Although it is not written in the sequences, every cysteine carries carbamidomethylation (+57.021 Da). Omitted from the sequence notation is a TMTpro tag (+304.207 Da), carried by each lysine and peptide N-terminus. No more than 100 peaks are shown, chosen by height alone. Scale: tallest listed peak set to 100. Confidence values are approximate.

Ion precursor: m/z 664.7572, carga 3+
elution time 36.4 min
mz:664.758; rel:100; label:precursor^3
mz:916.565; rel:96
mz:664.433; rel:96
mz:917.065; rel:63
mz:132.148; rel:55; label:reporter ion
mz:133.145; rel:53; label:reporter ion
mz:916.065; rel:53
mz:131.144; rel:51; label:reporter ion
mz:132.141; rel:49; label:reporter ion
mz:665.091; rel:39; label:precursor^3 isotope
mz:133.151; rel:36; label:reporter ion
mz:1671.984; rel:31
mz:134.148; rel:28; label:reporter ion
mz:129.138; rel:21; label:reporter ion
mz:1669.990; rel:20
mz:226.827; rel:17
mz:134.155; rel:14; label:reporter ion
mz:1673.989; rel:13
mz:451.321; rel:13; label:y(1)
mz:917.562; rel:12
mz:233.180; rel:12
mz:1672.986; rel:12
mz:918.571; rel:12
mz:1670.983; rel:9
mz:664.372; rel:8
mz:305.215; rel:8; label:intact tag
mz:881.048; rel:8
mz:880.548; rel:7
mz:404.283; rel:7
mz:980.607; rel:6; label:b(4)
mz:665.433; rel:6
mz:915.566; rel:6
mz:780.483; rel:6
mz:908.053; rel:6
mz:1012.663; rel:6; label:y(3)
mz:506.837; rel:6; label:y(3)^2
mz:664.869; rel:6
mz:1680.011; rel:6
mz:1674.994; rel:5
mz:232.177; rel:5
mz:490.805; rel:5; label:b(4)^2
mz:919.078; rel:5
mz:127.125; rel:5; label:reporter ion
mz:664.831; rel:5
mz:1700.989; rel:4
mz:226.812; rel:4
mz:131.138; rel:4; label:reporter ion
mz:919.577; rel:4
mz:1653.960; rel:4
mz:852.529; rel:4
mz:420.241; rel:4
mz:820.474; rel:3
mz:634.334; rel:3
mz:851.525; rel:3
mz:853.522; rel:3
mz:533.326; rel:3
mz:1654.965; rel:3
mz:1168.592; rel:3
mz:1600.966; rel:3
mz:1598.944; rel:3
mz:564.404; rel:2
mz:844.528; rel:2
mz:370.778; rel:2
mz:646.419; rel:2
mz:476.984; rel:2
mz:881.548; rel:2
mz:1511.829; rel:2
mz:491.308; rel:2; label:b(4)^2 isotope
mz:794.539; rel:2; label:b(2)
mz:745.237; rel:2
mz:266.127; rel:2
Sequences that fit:
1. GKADKEK [80%]
Observed mass: 1991.250 Da

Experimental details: The sample was digested using trypsin. Spectra were acquired on Orbitrap Fusion Lumos.